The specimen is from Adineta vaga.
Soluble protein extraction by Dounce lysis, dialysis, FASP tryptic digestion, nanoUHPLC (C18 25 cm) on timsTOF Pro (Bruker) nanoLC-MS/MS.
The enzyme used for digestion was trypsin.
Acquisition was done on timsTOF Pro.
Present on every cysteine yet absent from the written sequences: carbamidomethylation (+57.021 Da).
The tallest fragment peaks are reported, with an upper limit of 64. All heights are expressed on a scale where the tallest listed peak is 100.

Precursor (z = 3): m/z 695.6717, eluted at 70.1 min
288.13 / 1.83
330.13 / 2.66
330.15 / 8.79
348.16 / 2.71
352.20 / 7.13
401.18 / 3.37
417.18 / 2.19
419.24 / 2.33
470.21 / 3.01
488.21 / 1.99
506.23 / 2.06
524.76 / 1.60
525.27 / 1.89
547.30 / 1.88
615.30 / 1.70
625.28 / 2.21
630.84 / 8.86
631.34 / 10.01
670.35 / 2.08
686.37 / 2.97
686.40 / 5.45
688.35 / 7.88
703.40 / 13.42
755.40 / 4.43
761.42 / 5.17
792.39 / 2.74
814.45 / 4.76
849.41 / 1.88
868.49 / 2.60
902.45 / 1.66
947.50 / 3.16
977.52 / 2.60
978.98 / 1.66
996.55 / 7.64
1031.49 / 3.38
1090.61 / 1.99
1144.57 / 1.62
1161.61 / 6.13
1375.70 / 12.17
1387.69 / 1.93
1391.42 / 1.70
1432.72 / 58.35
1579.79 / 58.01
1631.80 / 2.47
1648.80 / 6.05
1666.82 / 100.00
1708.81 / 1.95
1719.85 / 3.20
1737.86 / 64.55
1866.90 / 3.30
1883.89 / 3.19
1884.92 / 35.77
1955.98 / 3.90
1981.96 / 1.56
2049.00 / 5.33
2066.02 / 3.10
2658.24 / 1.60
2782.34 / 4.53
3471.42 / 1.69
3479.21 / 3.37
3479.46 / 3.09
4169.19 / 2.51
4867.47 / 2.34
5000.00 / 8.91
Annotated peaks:
419.24  y3 +PFR
703.40  y5 +QR
352.20  y5 2+
524.76  y8 2+ +ETD
1161.61  y9 +I
630.84  y10 2+ +V
1375.70  y11 +D
688.35  y11 2+
1432.72  y12 +G
1579.79  y13 +F
1666.82  y14 +S
1737.86  y15 +A
1884.92  y16 +F
1955.98  y17 +A
348.16  b3 +EAF
506.23  b5 +AS
686.37  y5-NH3
902.45  y7-NH3
1031.49  y8-NH3
1144.57  y9-NH3
1648.80  y14-H2O
1719.85  y15-H2O
1866.90  y16-H2O
330.15  b3-H2O
401.18  b4-H2O
488.21  b5-H2O
631.34  y10 2+ isotope
Possible identities:
1. EAFASFGDVIETDQRPFR (99%)
Modified residues: none
Molecular formula: C93H137N25O30
Share of listed intensity explained: 79%
Cleavages seen: 12 of 17
Protein match: Ureidoglycolate lyase (BJG266_LOCUS2308, A0A813P7T3)
Protein positions: 14-31
Neutral mass: 2083.993 Da